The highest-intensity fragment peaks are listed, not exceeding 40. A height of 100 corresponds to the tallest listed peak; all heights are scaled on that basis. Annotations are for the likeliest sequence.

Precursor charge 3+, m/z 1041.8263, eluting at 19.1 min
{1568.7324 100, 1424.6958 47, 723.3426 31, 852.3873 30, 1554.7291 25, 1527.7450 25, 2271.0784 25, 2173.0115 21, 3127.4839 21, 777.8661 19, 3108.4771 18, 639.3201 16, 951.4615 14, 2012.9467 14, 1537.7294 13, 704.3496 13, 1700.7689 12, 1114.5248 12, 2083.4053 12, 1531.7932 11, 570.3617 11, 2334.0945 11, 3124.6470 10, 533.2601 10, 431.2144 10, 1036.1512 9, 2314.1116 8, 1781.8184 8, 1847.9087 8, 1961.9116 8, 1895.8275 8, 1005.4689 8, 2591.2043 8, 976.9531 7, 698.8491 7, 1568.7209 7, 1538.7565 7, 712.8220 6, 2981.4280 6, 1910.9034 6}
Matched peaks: 533.2601 [y5], 570.3617 [b5], 639.3201 [b11 2+], 704.3496 [b12-NH3 2+], 723.3426 [y6], 852.3873 [y7], 951.4615 [y8], 1005.4689 [b17 2+], 1036.1512 [p-NH3 3+], 1114.5248 [y9], 1424.6958 [b12], 1537.7294 [b13-H2O], 1568.7209 [y13], 1781.8184 [b15], 2173.0115 [b18], 2591.2043 [b21]
Best candidate: KQVTLTC[+57.0215]MVTDFMPEDIYVEW[+3.9949]TNNGK
Probability: 0.40
Other possibilities: other 0.60

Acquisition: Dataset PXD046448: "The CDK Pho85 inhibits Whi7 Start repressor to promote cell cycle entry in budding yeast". This one is from Saccharomyces cerevisiae. Phosphoproteomics of budding yeast comparing wild-type and pho85 deletion cells expressing GAL1-driven WHI7-HA induced with beta-estradiol. Whi7 was immunoprecipitated and phosphopeptides were enriched to find Pho85-dependent phosphorylation. Protein digestion was performed with trypsin.